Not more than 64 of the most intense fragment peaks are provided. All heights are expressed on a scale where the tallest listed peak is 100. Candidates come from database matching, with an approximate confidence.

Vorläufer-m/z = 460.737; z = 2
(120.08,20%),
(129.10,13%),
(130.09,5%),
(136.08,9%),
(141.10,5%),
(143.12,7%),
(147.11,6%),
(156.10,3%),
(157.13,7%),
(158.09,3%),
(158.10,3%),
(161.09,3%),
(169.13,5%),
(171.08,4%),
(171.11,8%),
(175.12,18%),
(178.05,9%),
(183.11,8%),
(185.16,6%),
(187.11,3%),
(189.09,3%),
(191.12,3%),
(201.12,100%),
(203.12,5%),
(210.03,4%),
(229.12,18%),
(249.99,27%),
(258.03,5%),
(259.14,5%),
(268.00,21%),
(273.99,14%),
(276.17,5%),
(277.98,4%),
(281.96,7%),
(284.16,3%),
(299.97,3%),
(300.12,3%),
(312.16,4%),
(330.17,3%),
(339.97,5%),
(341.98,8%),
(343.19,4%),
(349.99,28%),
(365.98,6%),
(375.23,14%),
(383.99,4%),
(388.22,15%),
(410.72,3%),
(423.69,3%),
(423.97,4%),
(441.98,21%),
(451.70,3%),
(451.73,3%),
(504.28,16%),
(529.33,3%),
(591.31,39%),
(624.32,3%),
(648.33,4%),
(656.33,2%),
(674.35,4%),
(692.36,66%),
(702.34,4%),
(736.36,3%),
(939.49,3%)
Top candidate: DLTSEVTR (0.99)
Modifications: none
Formula: C37H65N11O16
Theoretical neutral mass: 919.4611 Da
Explained intensity: 47%
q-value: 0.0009
Taxon: Homo sapiens
Observed mass: 919.459 Da
Ion assignments: 158.09: y1-NH3; 161.09: internal TS-CO; 171.08: internal TS-H2O; 175.12: y1; 189.09: internal TS; 201.12: a2; 229.12: b2; 259.14: y2-NH3; 276.17: y2; 312.16: b3-H2O; 330.17: b3; 375.23: y3; 451.73: p-H2O²⁺; 504.28: y4; 591.31: y5; 674.35: y6-H2O; 692.36: y6

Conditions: Biological source: Homo sapiens. The sample: material: oocyte (single cell); time: metaphase II; treatment: in vitro maturation. Digestion protease: trypsin. MS instrument: Q Exactive HF | fragmentation: HCD.